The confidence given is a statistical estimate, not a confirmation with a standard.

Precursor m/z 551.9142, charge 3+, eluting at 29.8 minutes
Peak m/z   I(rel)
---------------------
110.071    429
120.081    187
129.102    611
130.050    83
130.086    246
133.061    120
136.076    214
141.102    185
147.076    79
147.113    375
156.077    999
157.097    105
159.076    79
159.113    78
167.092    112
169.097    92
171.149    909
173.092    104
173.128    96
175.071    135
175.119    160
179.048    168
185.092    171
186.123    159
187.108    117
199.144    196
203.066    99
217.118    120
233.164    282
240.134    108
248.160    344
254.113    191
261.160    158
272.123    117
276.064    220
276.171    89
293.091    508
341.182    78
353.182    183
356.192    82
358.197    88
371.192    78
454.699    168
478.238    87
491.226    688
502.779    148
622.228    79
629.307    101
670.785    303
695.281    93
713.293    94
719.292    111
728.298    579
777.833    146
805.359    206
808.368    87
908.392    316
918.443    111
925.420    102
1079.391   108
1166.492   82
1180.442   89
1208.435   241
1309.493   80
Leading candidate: VVDSSDEERMEETK
Confidence: 90%
Also possible: none
PTMs: none
Mass error: +0.5 ppm
Organism: Bos taurus
Termini: one end was not made by the enzyme
Peak annotations:
129.102 → y1-H2O
130.086 → y1-NH3
147.113 → y1
171.149 → a2
199.144 → b2
248.160 → y2
670.785 → y11++
695.281 → b12-NH3++
719.292 → y12-H2O++
728.298 → y12++
777.833 → y13++
1166.492 → y9

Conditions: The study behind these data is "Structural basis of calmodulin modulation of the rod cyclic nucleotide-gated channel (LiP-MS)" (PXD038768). organism=Bos taurus. Protein digestion was performed with trypsin. Instrument = Orbitrap Exploris 480; fragmentation = HCD.